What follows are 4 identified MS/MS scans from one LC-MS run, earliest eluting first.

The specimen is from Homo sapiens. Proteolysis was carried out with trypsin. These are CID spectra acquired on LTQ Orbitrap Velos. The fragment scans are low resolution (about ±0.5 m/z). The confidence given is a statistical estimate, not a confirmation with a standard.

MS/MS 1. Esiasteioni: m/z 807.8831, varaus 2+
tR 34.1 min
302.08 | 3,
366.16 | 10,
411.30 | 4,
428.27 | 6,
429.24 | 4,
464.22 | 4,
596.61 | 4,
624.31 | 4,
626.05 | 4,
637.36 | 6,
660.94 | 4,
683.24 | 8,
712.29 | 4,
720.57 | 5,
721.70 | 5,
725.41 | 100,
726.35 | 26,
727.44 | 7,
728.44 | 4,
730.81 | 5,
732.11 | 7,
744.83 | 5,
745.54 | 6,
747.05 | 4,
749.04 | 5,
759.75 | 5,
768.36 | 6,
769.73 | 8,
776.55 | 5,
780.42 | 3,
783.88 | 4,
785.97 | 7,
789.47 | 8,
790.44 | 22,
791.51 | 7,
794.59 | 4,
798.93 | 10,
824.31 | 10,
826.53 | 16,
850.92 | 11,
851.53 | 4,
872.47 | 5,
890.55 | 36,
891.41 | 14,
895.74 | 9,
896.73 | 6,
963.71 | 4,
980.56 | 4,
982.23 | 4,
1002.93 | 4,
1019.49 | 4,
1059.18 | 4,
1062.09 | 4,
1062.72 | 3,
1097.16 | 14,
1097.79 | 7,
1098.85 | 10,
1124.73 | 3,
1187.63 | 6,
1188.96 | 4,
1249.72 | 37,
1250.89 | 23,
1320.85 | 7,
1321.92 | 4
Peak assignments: y4 (428.27), y7 (725.41), y8 (824.31), y9 (895.74), y12 (1249.72), y13 (1320.85), b3 (366.16), b6 (720.57), b8 (890.55), b11 (1187.63), y4-NH3 (411.30), b8-H2O (872.47), prec-H2O++ (798.93), y7 iso1 (726.35), b8 iso1 (891.41), y9 iso1 (896.73), y12 iso1 (1250.89), y13 iso1 (1321.92)
Plausible peptides:
- M(ox)M(ox)APQEAVPAEPSPK (prob. 0.90)
Modified residues: oxidation on M1 and oxidation on M2
Theoretical neutral mass: 1613.7429 Da
Matched intensity: 54%
Precursor neutral mass: 1613.752 Da

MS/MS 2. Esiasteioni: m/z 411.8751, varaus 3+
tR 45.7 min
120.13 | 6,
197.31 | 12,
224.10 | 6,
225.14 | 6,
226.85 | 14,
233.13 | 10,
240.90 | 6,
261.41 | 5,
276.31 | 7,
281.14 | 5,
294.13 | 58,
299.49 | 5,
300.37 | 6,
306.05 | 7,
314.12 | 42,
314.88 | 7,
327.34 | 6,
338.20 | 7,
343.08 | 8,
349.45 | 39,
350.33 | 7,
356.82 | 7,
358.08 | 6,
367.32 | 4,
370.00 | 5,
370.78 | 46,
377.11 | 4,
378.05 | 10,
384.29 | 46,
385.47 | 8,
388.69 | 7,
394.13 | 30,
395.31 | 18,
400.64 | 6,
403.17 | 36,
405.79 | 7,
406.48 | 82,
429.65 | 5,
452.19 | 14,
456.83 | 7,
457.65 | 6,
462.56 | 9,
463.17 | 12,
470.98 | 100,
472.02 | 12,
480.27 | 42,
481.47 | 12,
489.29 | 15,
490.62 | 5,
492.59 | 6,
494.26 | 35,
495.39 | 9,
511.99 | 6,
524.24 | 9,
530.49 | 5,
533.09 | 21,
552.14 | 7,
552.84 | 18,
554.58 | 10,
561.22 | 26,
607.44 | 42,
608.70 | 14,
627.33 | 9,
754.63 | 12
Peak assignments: y2 (294.13), y4 (480.27), y8++ (524.24), y9++ (552.84), b6++ (378.05), b7++ (406.48), b8++ (470.98), y4-NH3 (463.17), y4 iso1 (481.47)
Plausible peptides:
- EGKRPWGEM(ox)K (prob. 0.95)
Modified residues: oxidation on M9
Theoretical neutral mass: 1232.5972 Da
Matched intensity: 32%
Precursor neutral mass: 1232.603 Da

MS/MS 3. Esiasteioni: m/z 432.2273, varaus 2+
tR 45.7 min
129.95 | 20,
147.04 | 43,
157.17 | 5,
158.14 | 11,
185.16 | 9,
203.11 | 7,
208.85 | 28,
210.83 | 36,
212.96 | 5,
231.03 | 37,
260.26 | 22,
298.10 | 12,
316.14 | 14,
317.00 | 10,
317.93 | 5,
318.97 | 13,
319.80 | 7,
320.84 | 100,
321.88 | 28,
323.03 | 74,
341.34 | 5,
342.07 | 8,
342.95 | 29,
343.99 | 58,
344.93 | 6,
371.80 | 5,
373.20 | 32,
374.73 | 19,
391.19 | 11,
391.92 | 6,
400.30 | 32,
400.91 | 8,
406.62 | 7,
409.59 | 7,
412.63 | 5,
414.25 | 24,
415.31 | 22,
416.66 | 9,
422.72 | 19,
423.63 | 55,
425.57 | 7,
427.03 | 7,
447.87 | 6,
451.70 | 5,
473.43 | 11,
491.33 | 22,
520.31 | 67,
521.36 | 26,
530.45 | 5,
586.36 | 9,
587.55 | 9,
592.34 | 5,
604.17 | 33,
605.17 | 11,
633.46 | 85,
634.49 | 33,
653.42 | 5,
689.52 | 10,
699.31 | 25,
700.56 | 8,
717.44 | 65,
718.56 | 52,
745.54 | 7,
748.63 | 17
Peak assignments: y1 (147.04), y2 (260.26), y3 (391.19), y4 (520.31), y5 (633.46), b2 (231.03), b3 (343.99), b5 (604.17), b6 (717.44), y3-H2O (373.20), b2-H2O (212.96), b5-H2O (586.36), b6-H2O (699.31), a2 (203.11), a3 (316.14), prec-H2O++ (423.63), y4 iso1 (521.36), b5 iso1 (605.17), y5 iso1 (634.49)
Plausible peptides:
- ETIEMLK (prob. 0.95)
Modified residues: none
Theoretical neutral mass: 862.4470 Da
Matched intensity: 46%
Precursor neutral mass: 862.440 Da

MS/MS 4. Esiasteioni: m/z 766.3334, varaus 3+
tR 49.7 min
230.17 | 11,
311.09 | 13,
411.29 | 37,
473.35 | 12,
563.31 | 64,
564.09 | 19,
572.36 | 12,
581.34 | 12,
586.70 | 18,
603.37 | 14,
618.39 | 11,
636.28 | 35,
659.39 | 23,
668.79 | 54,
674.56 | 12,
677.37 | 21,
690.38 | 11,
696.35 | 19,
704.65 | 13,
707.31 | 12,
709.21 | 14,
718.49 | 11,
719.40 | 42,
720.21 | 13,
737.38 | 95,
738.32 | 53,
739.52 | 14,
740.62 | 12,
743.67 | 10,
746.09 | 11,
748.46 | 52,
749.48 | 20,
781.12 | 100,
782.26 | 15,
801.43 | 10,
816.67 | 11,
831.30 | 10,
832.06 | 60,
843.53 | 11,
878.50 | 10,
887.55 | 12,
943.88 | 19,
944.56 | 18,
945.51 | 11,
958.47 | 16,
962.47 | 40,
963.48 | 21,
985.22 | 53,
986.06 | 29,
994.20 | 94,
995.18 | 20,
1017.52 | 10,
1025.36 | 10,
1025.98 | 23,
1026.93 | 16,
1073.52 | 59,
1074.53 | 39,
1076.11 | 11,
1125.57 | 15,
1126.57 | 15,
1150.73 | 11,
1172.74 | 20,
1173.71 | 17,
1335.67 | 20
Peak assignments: y3 (411.29), y5 (581.34), y6 (696.35), y7 (843.53), y8 (958.47), y9 (1073.52), y10++ (586.70), y11 (1335.67), y13++ (781.12), y14++ (831.30), y17++ (994.20), b2 (311.09), b5 (636.28), b6 (737.38), b8 (962.47), b9 (1125.57), b9++ (563.31), b13++ (801.43), b15++ (887.55), b16++ (943.88), b17++ (1025.36), b18++ (1076.11), y2-H2O (230.17), y11-H2O++ (659.39), b5-H2O (618.39), b15-H2O++ (878.50), b6 iso1 (738.32), b8 iso1 (963.48), y9 iso1 (1074.53)
Plausible peptides:
- YM(ox)PDLTPQYVDDM(ox)DGLYTK (prob. 0.99)
Modified residues: oxidation on M2 and oxidation on M13
Theoretical neutral mass: 2295.9916 Da
Matched intensity: 56%
Precursor neutral mass: 2295.978 Da